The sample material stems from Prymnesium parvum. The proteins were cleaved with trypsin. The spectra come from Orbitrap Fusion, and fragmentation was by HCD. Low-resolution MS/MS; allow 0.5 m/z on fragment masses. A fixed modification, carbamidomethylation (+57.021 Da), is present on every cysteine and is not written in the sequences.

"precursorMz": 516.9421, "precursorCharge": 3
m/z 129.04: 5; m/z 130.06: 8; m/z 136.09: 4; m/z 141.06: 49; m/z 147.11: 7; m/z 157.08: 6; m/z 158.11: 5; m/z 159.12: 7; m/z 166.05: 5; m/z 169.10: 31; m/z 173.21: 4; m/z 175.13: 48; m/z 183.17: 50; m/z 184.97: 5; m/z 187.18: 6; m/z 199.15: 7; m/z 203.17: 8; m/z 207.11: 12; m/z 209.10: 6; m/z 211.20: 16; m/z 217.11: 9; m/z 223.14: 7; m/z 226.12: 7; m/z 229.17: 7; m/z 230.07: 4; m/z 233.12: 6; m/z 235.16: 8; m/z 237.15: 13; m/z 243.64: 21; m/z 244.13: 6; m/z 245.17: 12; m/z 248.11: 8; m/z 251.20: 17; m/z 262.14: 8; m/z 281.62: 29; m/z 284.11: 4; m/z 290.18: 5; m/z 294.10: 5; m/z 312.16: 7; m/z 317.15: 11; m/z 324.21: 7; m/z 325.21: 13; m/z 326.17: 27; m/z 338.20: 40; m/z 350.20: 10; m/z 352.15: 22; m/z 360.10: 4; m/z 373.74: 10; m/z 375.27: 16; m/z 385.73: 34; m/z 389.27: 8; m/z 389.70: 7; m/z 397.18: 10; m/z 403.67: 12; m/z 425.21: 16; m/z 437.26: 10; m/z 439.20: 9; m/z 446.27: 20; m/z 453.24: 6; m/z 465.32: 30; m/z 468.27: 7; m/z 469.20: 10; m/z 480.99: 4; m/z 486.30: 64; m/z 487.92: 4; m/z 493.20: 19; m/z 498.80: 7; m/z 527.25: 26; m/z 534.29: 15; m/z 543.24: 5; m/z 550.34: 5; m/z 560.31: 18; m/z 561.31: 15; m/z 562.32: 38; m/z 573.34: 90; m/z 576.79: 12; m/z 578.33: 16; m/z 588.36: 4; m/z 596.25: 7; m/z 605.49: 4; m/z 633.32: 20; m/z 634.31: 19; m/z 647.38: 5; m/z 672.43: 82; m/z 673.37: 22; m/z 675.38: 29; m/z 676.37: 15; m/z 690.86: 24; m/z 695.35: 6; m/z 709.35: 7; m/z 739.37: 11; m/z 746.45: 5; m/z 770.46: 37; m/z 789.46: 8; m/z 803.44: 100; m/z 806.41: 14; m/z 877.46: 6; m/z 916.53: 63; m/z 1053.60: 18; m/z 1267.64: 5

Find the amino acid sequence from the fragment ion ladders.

The uncharged mass of the precursor at m/z 516.9421 (3+) is 1547.804 Da.

y series from the C-terminal end, starting value H2O + H+ (19.018):
y1 175.13: +156.11 = R
y2 290.18: +115.05 = D
y3 389.27: +99.09 = V
y4 486.30: +97.03 = P
y5 573.34: +87.04 = S
y6 672.43: +99.09 = V
y7 803.44: +131.01 = M
y8 916.53: +113.09 = L/I
y9 1053.60: +137.07 = H
y11 1267.64: +214.04 = a gap that may be D + V, or L/I + T (this step gives no order)
Remaining mass between the last y ion and MH+: 281.17 = an unread stretch

b series, reading in from the N-terminus, initial value a proton (1.007):
b2 169.10: +168.09 = a gap that may be A + P (this step gives no order)
b4 397.18: +228.08 = a gap that may be D + L/I, or E + V, or M + P, or N + N (this step gives no order)
b6 633.32: +236.14 = a gap that may be H + V (this step gives no order)
b7 746.45: +113.13 = L/I
b8 877.46: +131.01 = M

From b 169.10, y 1267.64 and the neutral mass: 113.08 = L/I
From b 397.18, y 1267.64 and the neutral mass: 115.00 = D
From b 397.18, y 1053.60 and the neutral mass: 99.04 = V

Sequence with mass gaps: [168.09 Da]LDVHLMVSPVDR. Leu and Ile weigh the same, so both are written L.

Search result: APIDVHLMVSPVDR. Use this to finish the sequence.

- AP: calculated 168.090, observed 168.09
Calculated mass 1547.813 Da; observed 1547.804 Da.

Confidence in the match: 0.99
Fragment ions: a2 (141.06), b2 (169.10), y1 (175.13), y4(2+) (243.64), y2 (290.18), b6(2+) (317.15), y9(3+) (352.15), b7(2+) (373.74), y3 (389.27), b4 (397.18), b8(2+) (439.20), y4-NH3 (469.20), y4 (486.30), y9(2+) (527.25), y5 (573.34), y10(2+) (576.79), b6 (633.32), y6 (672.43), y6 isotope (673.37), y12(2+) (690.86), y13(2+) (739.37), b7 (746.45), y7 (803.44), b8 (877.46), y8 (916.53), y9 (1053.60), y11 (1267.64)